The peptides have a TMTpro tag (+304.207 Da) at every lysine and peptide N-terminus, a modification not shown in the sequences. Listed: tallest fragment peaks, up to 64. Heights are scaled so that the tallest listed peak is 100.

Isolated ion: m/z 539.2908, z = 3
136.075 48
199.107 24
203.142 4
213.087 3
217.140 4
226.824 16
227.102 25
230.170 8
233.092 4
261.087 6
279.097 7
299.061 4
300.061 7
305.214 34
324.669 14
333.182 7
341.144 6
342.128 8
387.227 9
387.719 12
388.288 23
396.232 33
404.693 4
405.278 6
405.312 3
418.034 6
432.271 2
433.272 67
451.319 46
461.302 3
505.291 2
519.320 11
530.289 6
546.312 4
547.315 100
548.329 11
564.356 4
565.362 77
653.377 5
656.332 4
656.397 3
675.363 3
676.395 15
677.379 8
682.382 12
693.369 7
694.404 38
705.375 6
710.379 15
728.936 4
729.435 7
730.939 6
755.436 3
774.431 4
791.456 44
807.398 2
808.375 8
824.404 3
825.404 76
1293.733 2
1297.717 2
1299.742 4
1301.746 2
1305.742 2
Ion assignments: [(136.075, "Imm-Y"), (199.107, "int. PE-CO"), (213.087, "int. DP"), (227.102, "int. PE"), (279.097, "int. YD"), (305.214, "intact tag"), (341.144, "int. PEN"), (342.128, "int. DPE"), (387.227, "y4-H2O++"), (387.719, "y4-NH3++"), (396.232, "y4++"), (405.278, "a1+"), (433.272, "b1+"), (451.319, "y1+"), (519.320, "a2+"), (530.289, "b2-NH3+"), (547.315, "b2+"), (565.362, "y2+"), (676.395, "y3-H2O+"), (677.379, "y3-NH3+"), (682.382, "a3+"), (694.404, "y3+"), (710.379, "b3+"), (774.431, "y4-NH3+"), (791.456, "y4+"), (807.398, "b4-H2O+"), (808.375, "b4-NH3+"), (825.404, "b4+")]
Interpretation: QNYDPENK
Confidence: confident
Mods: only the fixed ones; Chemical formula: C58[13C]14H112N14[15N]4O23; Monoisotopic mass: 1614.8499 Da; Error: +0.4 ppm; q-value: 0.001; From protein: PotD protein (potD, Q6MN45); Location: 114-121; Neutral mass: 1614.851 Da; Stretches of unproven order: none

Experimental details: The sample was obtained from Bdellovibrio bacteriovorus HD100. Digestion protease: trypsin. Spectrometer: Orbitrap Fusion Lumos.